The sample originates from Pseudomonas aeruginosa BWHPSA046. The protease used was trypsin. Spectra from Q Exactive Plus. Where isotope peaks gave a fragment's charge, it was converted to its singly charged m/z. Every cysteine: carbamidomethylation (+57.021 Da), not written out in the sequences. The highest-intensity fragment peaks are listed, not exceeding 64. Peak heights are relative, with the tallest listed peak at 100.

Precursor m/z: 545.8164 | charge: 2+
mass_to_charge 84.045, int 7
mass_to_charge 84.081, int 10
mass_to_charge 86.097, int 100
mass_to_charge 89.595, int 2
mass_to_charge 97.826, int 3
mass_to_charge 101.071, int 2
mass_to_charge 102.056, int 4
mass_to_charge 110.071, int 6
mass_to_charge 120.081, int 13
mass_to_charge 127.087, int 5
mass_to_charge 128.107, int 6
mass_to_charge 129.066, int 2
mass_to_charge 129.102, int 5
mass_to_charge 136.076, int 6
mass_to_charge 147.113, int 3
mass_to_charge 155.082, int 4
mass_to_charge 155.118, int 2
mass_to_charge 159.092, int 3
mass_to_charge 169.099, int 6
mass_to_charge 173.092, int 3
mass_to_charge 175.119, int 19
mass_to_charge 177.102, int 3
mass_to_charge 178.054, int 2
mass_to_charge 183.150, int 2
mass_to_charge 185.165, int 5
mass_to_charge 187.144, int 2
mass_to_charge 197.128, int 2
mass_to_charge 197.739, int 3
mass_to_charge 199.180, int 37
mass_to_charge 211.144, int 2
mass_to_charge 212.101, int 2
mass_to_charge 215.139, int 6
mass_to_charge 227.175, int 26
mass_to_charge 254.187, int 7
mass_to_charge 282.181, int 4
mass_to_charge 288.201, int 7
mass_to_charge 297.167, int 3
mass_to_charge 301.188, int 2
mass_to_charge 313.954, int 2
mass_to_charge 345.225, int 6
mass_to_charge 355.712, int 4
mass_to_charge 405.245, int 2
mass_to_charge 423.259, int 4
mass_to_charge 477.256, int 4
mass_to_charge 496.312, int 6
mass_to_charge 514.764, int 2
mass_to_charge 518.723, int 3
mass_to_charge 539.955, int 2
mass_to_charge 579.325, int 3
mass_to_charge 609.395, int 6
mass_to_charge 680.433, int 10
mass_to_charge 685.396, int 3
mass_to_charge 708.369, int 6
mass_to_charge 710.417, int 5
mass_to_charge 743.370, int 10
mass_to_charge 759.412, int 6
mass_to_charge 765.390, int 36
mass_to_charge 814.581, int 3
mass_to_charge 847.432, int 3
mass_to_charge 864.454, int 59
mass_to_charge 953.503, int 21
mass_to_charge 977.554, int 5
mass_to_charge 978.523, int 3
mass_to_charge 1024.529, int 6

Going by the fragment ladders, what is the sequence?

The precursor appears at m/z 545.8164 with charge 2+; its neutral mass is 1089.618 Da.

y series, C-terminal end first, starting from the mass of water plus a proton (19.018):
y1 175.119: +156.101 = R
y 579.325: +404.206 = a gap, not read here
y 708.369: +129.044 = E
y 765.390: +57.021 = G
y 864.454: +99.064 = V
Step from the final y ion to the whole peptide (MH+): 226.17 = maybe L/I + L/I

So far the sequence reads [gap 226.17]VGE[gap 404.206]R, with masses in place of the unread parts.

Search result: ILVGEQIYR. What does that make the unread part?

- IL: calculated 226.168, observed 226.17
- QIY: calculated 404.206, observed 404.206
The whole peptide comes to 1089.618 Da, against 1089.618 measured.

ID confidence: 99%
What each peak is:
imm(E-H2O)	84.045
imm(L/I)	86.097
imm(Q)	101.071
imm(E)	102.056
imm(Y)	136.076
y1	175.119
a2	199.180
b2	227.175
y4	579.325
y5	708.369
y6	765.390
y7-NH3	847.432
y7	864.454